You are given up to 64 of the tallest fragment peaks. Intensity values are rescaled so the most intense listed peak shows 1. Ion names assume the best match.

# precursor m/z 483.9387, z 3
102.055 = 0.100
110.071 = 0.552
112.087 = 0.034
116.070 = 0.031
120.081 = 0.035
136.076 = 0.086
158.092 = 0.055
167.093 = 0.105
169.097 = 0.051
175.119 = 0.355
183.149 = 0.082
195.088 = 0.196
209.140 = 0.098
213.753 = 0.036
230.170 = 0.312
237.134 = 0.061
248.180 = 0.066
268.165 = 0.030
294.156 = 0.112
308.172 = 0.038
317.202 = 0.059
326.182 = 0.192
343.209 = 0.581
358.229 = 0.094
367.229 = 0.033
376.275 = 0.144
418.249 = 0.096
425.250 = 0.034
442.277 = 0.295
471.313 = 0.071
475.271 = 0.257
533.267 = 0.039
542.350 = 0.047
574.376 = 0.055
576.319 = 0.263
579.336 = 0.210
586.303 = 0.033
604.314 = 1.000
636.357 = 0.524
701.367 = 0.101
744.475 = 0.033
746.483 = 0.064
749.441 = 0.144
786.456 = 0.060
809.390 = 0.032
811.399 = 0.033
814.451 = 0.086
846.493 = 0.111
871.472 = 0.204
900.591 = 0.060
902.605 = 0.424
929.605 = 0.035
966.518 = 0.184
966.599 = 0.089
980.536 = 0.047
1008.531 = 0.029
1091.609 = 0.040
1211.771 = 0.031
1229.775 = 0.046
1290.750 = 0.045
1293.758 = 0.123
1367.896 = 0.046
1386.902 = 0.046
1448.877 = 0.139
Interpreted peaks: 175.119 (y1), 343.209 (y3), 442.277 (y4), 579.336 (y5), 636.357 (y6), 749.441 (y7), 846.493 (y8), 317.202 (b1), 418.249 (b2), 475.271 (b3), 604.314 (b4), 701.367 (b5), 814.451 (b6), 871.472 (b7), 1008.531 (b8), 158.092 (y1-NH3), 326.182 (y3-NH3), 425.250 (y4-NH3), 586.303 (b4-H2O), 576.319 (a4), 786.456 (a6), 980.536 (a8), 167.093 (int(GH-CO)), 169.097 (int(PA)), 195.088 (int(GH)), 209.140 (int(HV-CO)), 237.134 (int(HV)), 268.165 (int(PLG)), 294.156 (int(GHV)), 308.172 (int(LGH)), 102.055 (E immonium), 110.071 (H immonium), 112.087 (R-NH3 immonium), 230.170 (cleaved tag)
ID: [TMT6plex]-STGEPLGHVPAR
Estimated confidence: very strong, 99%
PTMs: a TMT 6/10/11-plex tag on the N-terminus; Chemical formula: C60[13C]4H105N18[15N]O19; Theoretical neutral mass: 1448.7939 Da; Cleavages seen: 10 of 11; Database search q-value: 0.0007; Protein: Lipoma-preferred partner (LPP, Q93052); Residues: 11-22; Species: Homo sapiens; Neutral mass: 1448.794 Da; Residues the ladder does not order: P10-A11

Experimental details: This one is from Homo sapiens. Protease: trypsin. The instrument was Q Exactive HF-X. These are deconvoluted peaks, so an ion of higher charge, the precursor included, can appear at its 1+ m/z.